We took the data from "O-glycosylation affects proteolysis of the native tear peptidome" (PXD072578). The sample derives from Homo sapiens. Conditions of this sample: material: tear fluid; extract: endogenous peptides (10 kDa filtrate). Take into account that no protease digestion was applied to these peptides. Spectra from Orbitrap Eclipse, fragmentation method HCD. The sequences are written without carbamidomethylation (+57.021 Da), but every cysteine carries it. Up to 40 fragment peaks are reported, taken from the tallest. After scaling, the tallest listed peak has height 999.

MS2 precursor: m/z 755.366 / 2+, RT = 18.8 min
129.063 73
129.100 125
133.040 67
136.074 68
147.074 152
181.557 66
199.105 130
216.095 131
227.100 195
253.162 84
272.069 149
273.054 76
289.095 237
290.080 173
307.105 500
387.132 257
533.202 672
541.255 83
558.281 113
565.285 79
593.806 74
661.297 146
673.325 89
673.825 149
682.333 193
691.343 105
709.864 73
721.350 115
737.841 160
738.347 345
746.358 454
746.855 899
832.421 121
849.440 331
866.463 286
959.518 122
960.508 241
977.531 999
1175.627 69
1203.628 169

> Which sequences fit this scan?
QCLRYKKPECQ
Conf.: very high
Lower-ranked matches: n/a

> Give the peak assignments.
  147.074 y1
  307.105 y2
  533.202 y4
  661.297 y5
  691.343 y10 2+
  289.095 b2
  558.281 b4
  721.350 b5
  849.440 b6
  977.531 b7
  1203.628 b9
  682.333 b10 2+
  290.080 y2-NH3
  272.069 b2-NH3
  541.255 b4-NH3
  832.421 b6-NH3
  959.518 b7-H2O
  960.508 b7-NH3
  593.806 b9-NH3 2+
  673.325 b10-H2O 2+
  673.825 b10-NH3 2+
  1175.627 a9
  746.358 precursor-H2O 2+
  746.855 precursor-NH3 2+
  227.100 internal-PE
  387.132 internal-PEC
  136.074 immonium Y